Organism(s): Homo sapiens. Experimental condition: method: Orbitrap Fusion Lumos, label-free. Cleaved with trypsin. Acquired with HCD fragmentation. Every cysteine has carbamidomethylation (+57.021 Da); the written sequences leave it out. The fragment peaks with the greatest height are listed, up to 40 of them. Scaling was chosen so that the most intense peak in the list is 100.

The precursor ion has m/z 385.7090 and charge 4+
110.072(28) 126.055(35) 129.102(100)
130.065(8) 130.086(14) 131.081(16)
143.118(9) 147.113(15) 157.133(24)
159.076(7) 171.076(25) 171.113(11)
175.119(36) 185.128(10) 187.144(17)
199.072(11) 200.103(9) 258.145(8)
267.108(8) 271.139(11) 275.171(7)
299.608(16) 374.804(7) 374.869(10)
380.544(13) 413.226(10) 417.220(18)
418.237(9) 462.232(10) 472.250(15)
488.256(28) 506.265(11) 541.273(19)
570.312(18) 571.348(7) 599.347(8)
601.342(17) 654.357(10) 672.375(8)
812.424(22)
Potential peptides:
  ESALKAQSALHEQK, probability 99%
Elemental formula: C65H110N20O23
Calculated mass: 1538.8053 Da
Matched intensity: 46%
Taxon: Homo sapiens
Neutral mass: 1538.807 Da
Order not fixed by the main ion series: E1-A3, A6-Q7, S8-A9, H11-E12
Assignments:
110.072(28) [H immonium] 126.055(35) [unassigned] 129.102(100) [y1-H2O]
130.065(8) [unassigned] 130.086(14) [y1-NH3] 131.081(16) [unassigned]
143.118(9) [unassigned] 147.113(15) [y1] 157.133(24) [unassigned]
159.076(7) [unassigned] 171.076(25) [unassigned] 171.113(11) [unassigned]
175.119(36) [unassigned] 185.128(10) [unassigned] 187.144(17) [unassigned]
199.072(11) [b2-H2O] 200.103(9) [unassigned] 258.145(8) [y2-NH3]
267.108(8) [unassigned] 271.139(11) [y4++] 275.171(7) [y2]
299.608(16) [unassigned] 374.804(7) [unassigned] 374.869(10) [unassigned]
380.544(13) [y10+++] 413.226(10) [unassigned] 417.220(18) [unassigned]
418.237(9) [y11+++] 462.232(10) [y8-NH3++] 472.250(15) [unassigned]
488.256(28) [unassigned] 506.265(11) [y9++] 541.273(19) [y4]
570.312(18) [y10++] 571.348(7) [unassigned] 599.347(8) [unassigned]
601.342(17) [unassigned] 654.357(10) [y5] 672.375(8) [unassigned]
812.424(22) [y7]